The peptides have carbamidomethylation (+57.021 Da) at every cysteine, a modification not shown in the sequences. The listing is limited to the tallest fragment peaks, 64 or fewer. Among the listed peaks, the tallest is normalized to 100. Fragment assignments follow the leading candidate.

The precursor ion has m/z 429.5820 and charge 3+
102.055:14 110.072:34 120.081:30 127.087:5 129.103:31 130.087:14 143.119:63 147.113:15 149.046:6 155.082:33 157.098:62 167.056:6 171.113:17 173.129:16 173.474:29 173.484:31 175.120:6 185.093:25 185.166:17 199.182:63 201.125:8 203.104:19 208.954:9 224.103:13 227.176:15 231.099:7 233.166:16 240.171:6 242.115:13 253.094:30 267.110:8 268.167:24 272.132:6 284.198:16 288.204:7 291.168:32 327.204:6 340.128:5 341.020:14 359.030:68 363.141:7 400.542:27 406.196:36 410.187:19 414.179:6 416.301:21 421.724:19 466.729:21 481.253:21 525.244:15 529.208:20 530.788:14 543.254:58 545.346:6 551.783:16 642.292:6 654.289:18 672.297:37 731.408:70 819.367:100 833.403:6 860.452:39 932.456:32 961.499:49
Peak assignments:
  102.055 imm. E
  129.103 y1-18
  130.087 y1-17
  147.113 y1
  199.182 a2
  227.176 b2
  416.301 y3
  421.724 y7-18^2
  481.253 y8^2
  530.788 y9^2
  545.346 y4
  731.408 y6
  860.452 y7
  961.499 y8
ID: LLVTEGEEIRK 0.99
Calculated mass: 1285.7242 Da; Explained intensity: 26%; Residues whose order the peaks leave open: G6-E7, I9-R10
Likely interfering peptide: SPGIIFEHDSGK (3+, m/z 429.55): b2 185.093, b3 242.115, y3 291.168, y4 406.196, y5 543.254, y6 672.297, y7 819.367, y8 932.456

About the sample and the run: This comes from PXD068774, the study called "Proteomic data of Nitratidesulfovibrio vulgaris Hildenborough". The sample under study is from Nitratidesulfovibrio vulgaris str. Hildenborough. The sample: strain: Hildenborough DSM 644; material: whole cell pellet; treatment: no sulfamethoxazole; dose: 0 µM; medium: hydrogen, acetate, sulfate; time: day 31, late stationary phase; extract: tryptic digest of crude extract. Protease used: trypsin. The mass spectrometer used was Orbitrap Fusion, with HCD as the fragmentation method.